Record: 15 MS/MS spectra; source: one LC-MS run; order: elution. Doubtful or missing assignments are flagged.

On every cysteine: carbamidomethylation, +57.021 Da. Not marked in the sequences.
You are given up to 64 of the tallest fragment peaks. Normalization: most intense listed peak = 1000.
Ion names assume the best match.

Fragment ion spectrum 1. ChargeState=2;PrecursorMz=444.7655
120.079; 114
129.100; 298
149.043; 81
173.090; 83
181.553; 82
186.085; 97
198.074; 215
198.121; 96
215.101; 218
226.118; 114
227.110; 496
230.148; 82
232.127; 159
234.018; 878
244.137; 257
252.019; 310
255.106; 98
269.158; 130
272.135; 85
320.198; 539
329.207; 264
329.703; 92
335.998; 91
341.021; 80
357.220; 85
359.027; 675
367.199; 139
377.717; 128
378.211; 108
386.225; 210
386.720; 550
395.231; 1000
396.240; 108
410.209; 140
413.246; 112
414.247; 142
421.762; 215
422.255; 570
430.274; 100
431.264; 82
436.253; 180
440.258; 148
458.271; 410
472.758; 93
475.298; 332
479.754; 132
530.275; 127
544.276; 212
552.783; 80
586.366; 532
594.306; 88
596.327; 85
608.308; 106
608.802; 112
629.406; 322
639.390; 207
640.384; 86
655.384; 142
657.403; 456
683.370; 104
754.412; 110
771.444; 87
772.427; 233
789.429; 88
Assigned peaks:
215.10,y2-NH3
227.11,b2-NH3
232.13,y2
244.14,b2
320.20,b6-H2O++
329.21,b6++
357.22,b3
377.72,b7-NH3++
386.23,b7++
413.25,y4-H2O
430.27,a4
431.26,y4
436.25,precursor-NH3++
440.26,b4-H2O
458.27,b4
586.37,b5
629.41,a6
639.39,b6-H2O
640.38,b6-NH3
657.40,b6
754.41,b7-NH3
771.44,b7
Leading candidate: SRITKANV, good

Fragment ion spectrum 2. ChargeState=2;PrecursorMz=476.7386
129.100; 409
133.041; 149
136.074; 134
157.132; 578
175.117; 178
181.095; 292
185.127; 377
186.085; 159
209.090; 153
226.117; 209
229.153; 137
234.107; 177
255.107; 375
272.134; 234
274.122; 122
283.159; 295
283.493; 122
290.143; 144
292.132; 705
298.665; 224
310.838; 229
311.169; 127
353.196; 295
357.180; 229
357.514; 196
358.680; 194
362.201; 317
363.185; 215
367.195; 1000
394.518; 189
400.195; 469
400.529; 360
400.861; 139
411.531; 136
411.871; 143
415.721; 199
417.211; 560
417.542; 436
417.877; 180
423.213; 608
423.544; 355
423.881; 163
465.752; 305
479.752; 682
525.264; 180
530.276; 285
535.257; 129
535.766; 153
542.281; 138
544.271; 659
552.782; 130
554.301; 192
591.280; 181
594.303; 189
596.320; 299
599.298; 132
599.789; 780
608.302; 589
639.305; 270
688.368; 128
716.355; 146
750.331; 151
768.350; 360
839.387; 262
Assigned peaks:
136.07,Imm-Y
157.13,a2
185.13,b2
234.11,y2
362.20,y3
525.26,y4
591.28,b5
639.31,y5
750.33,y6-H2O
768.35,y6
839.39,y7
Leading candidate: LAENYKSQ, firm

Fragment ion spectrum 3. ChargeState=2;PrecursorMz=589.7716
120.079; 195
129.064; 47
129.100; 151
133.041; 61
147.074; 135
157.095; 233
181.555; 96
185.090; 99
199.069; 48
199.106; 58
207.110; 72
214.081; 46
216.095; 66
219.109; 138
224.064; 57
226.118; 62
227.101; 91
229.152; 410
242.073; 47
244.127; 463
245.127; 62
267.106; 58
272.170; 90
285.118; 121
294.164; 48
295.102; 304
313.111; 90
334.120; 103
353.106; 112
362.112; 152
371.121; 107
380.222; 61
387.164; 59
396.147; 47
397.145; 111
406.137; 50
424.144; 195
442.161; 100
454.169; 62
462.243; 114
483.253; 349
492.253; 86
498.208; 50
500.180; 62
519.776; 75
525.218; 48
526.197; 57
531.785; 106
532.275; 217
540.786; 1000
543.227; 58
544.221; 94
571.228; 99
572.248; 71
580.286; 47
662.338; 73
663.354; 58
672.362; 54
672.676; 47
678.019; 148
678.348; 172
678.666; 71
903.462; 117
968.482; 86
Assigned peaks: none made
Leading candidate: no peptide assigned

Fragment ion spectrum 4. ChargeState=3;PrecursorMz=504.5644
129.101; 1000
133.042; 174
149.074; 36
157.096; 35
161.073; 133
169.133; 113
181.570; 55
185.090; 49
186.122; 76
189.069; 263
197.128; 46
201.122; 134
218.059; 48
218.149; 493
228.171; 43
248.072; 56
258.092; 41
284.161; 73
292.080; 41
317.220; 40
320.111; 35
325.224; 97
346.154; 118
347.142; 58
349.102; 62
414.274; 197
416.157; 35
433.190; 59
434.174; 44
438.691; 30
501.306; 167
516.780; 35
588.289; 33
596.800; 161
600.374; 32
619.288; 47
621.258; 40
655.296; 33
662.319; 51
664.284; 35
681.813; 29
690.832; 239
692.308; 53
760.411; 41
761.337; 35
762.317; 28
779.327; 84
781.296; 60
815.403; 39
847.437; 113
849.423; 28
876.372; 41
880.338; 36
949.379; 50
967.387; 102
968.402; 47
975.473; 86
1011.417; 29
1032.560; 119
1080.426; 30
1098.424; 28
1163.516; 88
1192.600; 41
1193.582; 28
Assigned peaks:
161.07,a2
169.13,int. PV-CO
189.07,b2
197.13,int. PV
201.12,y2-NH3
218.06,int. CG
218.15,y2
228.17,int. VK
248.07,int. SC
284.16,int. VSP
292.08,int. MC
317.22,y3
320.11,b3
325.22,int. PVK
346.15,int. CGK
347.14,int. SCV
349.10,int. GMC
414.27,y4
433.19,int. CGKS
434.17,int. SCVS
501.31,y5
516.78,y10++
588.29,y11-NH3++
596.80,y11++
600.37,y6
662.32,y12++
681.81,y13-H2O++
690.83,y13++
760.41,y7
847.44,y8
1032.56,y10
1080.43,b10-H2O
1098.42,b10
1192.60,y11
Leading candidate: MGMCGKSCVSPVKA, firm

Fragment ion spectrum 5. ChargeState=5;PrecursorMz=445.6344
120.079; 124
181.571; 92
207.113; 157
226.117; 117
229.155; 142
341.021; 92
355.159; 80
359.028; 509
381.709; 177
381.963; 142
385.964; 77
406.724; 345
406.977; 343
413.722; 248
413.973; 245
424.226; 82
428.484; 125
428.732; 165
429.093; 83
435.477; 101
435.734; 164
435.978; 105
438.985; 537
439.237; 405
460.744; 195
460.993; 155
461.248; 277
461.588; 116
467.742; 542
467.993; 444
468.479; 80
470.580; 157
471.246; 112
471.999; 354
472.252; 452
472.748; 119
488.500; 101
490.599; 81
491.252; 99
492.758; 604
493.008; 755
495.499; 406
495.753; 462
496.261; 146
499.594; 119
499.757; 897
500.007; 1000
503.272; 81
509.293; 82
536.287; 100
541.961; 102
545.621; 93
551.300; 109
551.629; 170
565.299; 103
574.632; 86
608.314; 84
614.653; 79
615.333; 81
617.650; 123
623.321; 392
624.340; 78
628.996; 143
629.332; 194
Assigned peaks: none made
Leading candidate: not identified

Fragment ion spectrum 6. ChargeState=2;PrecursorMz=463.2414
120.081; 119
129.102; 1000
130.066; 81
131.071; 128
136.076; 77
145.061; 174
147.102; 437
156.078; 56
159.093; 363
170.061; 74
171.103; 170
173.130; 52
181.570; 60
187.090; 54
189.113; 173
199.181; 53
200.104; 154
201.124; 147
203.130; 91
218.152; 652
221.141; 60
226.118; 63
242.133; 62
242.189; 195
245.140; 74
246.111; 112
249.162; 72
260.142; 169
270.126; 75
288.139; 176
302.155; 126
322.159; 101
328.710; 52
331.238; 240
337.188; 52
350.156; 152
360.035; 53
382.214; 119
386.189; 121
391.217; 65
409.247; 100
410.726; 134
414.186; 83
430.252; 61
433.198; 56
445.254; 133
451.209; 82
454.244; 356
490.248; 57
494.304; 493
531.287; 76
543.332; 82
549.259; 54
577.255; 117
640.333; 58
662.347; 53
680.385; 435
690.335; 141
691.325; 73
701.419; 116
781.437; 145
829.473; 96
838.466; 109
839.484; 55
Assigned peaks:
136.08,Imm-Y
145.06,b2
159.09,Imm-W
201.12,y2-NH3
218.15,y2
246.11,b3
331.24,y3
382.21,y6-H2O++
391.22,y6++
410.73,y7-H2O++
414.19,b4-H2O
454.24,precursor-H2O++
494.30,y4
577.26,b5-H2O
680.39,y5
690.34,b6-H2O
781.44,y6
838.47,y7
Leading candidate: SGTWYLKA, good

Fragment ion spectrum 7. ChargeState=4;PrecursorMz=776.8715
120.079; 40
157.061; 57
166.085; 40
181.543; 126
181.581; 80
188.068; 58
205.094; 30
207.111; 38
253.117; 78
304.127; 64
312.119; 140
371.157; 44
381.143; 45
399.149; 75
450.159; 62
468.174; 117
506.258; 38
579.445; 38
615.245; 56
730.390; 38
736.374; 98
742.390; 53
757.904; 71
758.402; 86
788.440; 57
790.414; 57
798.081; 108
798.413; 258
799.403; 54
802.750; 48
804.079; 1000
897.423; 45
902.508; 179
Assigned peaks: none made
Leading candidate: unidentified

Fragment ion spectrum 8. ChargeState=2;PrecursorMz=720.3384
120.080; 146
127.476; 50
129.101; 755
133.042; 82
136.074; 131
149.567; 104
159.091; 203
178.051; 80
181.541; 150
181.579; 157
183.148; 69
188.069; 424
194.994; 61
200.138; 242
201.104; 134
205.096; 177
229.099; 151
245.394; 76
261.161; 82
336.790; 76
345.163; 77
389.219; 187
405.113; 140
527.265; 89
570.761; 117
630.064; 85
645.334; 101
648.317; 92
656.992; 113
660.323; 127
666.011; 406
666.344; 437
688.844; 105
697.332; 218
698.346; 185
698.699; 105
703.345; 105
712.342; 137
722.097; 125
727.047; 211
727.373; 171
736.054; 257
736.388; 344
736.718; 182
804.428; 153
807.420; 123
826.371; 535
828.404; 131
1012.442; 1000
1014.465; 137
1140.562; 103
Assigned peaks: none made
Leading candidate: none found

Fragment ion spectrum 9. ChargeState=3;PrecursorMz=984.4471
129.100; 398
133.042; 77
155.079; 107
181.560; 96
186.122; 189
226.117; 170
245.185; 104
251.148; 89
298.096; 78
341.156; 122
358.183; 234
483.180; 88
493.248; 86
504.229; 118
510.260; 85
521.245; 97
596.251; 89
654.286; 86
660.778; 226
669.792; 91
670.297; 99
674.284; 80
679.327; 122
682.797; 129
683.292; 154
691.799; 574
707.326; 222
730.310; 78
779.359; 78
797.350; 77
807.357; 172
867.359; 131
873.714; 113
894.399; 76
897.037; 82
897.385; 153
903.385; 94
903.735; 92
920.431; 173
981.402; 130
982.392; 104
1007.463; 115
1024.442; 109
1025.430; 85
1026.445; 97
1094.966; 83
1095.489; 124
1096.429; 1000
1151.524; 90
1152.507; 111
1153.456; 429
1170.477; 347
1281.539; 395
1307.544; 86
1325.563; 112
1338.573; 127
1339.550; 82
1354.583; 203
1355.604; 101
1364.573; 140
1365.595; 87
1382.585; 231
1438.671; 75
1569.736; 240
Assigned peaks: none made
Leading candidate: unidentified

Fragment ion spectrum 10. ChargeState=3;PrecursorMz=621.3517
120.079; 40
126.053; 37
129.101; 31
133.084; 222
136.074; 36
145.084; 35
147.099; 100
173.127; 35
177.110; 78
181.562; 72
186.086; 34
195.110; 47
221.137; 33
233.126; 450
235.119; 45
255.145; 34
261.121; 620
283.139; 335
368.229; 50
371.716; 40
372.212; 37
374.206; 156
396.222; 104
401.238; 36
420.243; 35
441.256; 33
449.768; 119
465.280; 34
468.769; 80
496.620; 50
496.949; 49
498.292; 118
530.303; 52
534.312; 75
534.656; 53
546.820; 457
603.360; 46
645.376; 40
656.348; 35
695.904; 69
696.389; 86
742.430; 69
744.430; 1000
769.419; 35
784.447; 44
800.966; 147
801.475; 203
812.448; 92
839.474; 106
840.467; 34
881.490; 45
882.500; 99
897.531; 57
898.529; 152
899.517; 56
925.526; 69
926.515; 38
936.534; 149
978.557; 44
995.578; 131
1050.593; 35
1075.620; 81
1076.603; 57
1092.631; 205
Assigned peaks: none made
Leading candidate: no reliable match
A peptide near this m/z would explain some peaks: PYLPGQLPPPPLYRPR (3+), giving b2 261.12, b3 374.21, b7 769.42, y6 801.48, y7 898.53, y8 995.58, y9 1092.63

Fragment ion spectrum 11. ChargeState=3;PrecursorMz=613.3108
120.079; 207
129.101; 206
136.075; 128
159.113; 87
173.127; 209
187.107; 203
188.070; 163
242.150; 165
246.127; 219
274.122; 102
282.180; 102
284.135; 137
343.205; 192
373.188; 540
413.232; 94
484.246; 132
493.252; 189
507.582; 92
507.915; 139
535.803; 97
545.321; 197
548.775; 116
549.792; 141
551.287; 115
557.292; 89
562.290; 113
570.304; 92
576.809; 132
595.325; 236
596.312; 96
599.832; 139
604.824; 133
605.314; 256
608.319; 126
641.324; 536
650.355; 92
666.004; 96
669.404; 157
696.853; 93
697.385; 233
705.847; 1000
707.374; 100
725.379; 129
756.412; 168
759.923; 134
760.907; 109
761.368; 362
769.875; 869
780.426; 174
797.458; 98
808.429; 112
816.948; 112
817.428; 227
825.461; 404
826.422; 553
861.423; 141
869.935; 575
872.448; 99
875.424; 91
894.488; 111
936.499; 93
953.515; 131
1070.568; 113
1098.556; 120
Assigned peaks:
120.08,Imm-F
159.11,a2
187.11,b2
242.15,int. LQ
282.18,b3-H2O
557.29,b5
562.29,y9++
641.32,y11++
705.85,y12++
725.38,y6-NH3
761.37,y13-NH3++
769.88,y13++
826.42,b14++
861.42,y15-NH3++
869.94,y15++
872.45,y7-NH3
Leading candidate: VSLQEASSFFQRDRPA, firm

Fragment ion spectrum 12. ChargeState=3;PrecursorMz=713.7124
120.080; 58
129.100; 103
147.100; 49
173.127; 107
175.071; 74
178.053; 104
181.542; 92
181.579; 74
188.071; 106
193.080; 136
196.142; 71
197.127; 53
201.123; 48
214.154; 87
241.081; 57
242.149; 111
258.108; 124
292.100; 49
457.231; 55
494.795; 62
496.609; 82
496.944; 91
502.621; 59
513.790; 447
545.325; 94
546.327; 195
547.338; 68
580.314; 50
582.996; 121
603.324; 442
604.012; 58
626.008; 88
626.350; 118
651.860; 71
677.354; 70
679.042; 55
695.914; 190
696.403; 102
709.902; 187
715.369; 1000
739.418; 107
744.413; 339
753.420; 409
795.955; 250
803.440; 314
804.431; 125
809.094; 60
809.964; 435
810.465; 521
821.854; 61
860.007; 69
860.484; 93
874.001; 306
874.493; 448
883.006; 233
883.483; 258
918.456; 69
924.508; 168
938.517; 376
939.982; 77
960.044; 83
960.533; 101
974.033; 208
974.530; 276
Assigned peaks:
120.08,Imm-F
175.07,y2-H2O
193.08,y2
494.80,b8++
651.86,b11-NH3++
709.90,b12++
744.41,b13-H2O++
753.42,b13++
809.96,b14++
810.47,b14++ iso1
874.00,b15++
938.52,b16++
974.03,b17++
974.53,b17++ iso1
Leading candidate: HRQLSLPRFPSVSLQEASS, good

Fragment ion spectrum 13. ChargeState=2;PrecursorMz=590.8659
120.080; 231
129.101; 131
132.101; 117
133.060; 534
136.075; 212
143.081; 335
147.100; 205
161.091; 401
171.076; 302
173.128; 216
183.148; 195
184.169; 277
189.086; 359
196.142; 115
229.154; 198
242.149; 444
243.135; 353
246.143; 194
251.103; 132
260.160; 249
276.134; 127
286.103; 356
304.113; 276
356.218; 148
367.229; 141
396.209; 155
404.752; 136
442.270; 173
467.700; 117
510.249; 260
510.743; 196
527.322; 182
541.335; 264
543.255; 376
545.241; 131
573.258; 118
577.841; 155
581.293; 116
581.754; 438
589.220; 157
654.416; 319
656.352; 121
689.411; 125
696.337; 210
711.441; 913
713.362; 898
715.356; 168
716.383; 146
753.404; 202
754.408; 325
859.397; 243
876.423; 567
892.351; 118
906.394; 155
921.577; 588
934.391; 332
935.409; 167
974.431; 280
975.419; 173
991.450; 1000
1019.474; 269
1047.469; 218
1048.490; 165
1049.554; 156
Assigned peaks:
132.10,y1
242.15,y2-H2O
243.14,y2-NH3
260.16,y2
356.22,b7++
404.75,b8++
442.27,b4
527.32,y5
541.34,b5
654.42,b6
711.44,b7
921.58,b9
Leading candidate: KVDVVLGPIQL, firm

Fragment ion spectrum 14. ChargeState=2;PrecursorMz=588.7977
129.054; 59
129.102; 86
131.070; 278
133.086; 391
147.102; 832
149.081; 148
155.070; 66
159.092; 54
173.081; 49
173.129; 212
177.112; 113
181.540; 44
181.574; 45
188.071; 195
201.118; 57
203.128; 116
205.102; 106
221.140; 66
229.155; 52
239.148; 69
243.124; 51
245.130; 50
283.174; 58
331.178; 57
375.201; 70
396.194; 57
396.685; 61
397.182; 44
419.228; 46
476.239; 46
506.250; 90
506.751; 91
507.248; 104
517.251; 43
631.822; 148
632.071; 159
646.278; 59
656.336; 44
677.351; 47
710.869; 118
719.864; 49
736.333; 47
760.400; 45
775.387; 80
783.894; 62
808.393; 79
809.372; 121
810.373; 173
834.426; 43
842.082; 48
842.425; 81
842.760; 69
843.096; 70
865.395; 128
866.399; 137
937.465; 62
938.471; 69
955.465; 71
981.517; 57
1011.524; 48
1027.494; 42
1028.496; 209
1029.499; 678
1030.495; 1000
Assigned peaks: none made
Leading candidate: unassigned

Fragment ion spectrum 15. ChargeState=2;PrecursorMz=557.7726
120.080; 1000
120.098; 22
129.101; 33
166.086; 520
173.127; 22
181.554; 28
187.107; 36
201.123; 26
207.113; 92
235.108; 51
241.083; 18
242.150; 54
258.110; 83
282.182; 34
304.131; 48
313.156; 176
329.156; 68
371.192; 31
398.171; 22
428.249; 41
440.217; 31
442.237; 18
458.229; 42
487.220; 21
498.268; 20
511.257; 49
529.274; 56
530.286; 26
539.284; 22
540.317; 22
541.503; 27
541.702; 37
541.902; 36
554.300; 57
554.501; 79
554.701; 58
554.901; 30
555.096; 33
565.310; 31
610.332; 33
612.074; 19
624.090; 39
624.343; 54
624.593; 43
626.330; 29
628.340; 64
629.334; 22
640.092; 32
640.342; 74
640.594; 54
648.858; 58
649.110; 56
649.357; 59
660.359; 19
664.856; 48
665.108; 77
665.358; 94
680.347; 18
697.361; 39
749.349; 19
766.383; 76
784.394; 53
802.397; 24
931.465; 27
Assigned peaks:
120.08,Imm-F
166.09,y1
173.13,int. SL-CO
187.11,b2
201.12,int. SL
207.11,int. SF-CO
235.11,int. SF
242.15,int. LQ
258.11,int. QE
282.18,b3-H2O
313.16,y2
371.19,int. LQE
428.25,b4
458.23,int. SLQE
487.22,y4
539.28,b5-H2O
628.34,b6
697.36,b7-H2O
784.39,b8-H2O
802.40,b8
931.47,b9-H2O
Leading candidate: VSLQEASSFF, good

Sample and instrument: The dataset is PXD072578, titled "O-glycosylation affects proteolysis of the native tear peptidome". The sample was obtained from Homo sapiens. Endogenous (native) tear fluid peptides were profiled to characterise circulating O-glycopeptides and how O-glycan proximity affects proteolytic cleavage. Tear fluid from two individual donors and one pooled sample was analysed label-free without enzymatic digestion. Sample details: material: tear fluid; extract: endogenous peptides (10 kDa filtrate). Digestion protocol: none (no protease). Recorded with HCD fragmentation (instrument: Orbitrap Eclipse).